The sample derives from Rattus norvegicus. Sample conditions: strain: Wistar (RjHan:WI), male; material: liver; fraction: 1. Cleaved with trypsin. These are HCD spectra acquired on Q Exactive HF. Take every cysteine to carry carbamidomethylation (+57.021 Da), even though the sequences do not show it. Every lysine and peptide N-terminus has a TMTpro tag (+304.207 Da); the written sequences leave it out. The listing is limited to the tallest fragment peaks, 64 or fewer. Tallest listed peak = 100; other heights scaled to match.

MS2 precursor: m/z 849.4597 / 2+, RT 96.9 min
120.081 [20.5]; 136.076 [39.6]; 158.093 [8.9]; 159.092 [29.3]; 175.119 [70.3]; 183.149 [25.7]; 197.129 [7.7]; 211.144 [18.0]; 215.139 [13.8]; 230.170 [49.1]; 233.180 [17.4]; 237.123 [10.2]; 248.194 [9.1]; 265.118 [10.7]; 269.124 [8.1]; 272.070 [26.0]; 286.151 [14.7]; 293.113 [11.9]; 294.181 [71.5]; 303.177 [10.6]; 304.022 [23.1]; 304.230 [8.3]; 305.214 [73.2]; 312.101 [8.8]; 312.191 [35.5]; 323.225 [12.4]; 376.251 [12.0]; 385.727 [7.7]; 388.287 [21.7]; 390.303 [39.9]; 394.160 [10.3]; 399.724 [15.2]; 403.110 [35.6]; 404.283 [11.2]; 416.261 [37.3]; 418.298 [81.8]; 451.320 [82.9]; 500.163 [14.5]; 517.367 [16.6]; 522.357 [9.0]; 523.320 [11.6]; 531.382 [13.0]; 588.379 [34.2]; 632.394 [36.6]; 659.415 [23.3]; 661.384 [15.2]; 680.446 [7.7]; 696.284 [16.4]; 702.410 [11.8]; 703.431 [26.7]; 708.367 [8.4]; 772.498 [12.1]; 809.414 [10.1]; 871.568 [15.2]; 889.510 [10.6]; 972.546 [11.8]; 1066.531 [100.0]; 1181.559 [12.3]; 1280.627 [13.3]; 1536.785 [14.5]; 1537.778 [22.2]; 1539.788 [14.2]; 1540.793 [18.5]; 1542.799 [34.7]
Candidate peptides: {"LVDAWTYELQR": "confident, 99%"}
Mods: only the fixed ones; Molecular formula: C72[13C]7H121N17[15N]2O22; Intensity explained: 43%; Cleavages seen: 9 of 10; Protein: UDP-glucuronosyltransferase (rCG_56957, A6JCQ0); Location: 93-103; Observed mass: 1696.905 Da
Matched peaks: {"y8": 1066.53, "b1": 418.30, "tag ion": 305.21, "y1": 175.12, "a1": 390.30, "imm. Y": 136.08, "y3": 416.26, "b3": 632.39, "imm. W": 159.09, "b4": 703.43, "b2": 517.37, "y2-NH3": 286.15, "y10": 1280.63, "y9": 1181.56, "b6-H2O": 972.55, "y2": 303.18, "b5": 889.51, "TYE internal": 394.16, "y6": 809.41, "y1-NH3": 158.09, "y5": 708.37}